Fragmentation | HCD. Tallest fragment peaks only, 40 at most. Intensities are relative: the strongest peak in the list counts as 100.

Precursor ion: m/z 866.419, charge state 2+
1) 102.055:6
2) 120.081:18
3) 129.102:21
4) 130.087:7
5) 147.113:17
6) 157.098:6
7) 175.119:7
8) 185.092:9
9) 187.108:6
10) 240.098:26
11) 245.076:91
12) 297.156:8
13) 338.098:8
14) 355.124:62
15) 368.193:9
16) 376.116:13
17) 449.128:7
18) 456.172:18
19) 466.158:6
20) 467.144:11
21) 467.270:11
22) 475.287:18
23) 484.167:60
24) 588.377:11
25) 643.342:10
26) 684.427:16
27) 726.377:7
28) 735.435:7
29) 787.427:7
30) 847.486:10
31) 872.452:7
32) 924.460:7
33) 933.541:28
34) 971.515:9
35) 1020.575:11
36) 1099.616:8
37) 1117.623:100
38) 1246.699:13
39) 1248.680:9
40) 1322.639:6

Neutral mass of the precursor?
Taking the proton mass 1.00728 off the m/z and then multiplying by 2 gives 1730.823 Da.

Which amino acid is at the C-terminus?
Lysine, i.e. K.

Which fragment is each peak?
102.055 E immonium
120.081 F immonium
129.102 y1-H2O
130.087 y1-NH3
147.113 y1
157.098 internal-PS-CO
185.092 internal-PS
240.098 b2
245.076 internal-DE
338.098 b3-NH3
355.124 b3
376.116 internal-DEM
456.172 a4
466.158 b4-H2O
467.144 b4-NH3
467.270 y8²⁺
475.287 y4
484.167 b4
643.342 internal-PSPTFL
735.435 y6
933.541 y8
1020.575 y9
1099.616 y10-H2O
1117.623 y10

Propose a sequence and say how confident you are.
[-17.0265]-QQDEMPSPTFLTQVK
Reliability: 0.99

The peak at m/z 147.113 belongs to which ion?
At m/z 147.113: y1, corresponding to the last residue (K), charge 1+.

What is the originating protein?
Apolipoprotein C-II (APOC2, P02655), residues 27 to 41.